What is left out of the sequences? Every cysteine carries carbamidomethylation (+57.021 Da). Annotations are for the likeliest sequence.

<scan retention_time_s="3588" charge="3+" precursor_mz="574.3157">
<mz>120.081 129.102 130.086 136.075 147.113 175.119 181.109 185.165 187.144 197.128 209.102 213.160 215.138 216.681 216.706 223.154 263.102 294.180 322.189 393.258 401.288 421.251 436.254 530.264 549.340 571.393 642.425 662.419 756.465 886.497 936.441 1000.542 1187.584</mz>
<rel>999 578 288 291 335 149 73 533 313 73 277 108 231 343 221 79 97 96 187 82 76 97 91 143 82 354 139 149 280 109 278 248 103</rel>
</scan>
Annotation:
120.081,imm. F
129.102,y_1-H2O+
185.165,a_2+
147.113,y_1+
130.086,y_1-NH3+
209.102,AH internal
322.189,LAH internal
662.419,y_6+
530.264,b_10++
213.160,b_2+
1187.584,y_11+
421.251,b_4+
294.180,y_2+
436.254,y_4+
549.340,y_5+
393.258,a_4+
181.109,AH-CO internal
Proposed sequence: VLAHISGDEHLIAAFK [0.99]
Modified residues: none | Formula: C79H125N21O22 | Matched intensity: 56% | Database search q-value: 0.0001 | Residues whose order the peaks leave open: V1-L2, A3-H4, S6-H10

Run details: The sample originates from Streptococcus mutans serotype C. Sample details: material: cytoplasmic membrane; medium: Terleckyj defined medium; genotype: srtA deletion. Digestion: trypsin. Analysis was carried out on Q Exactive HF.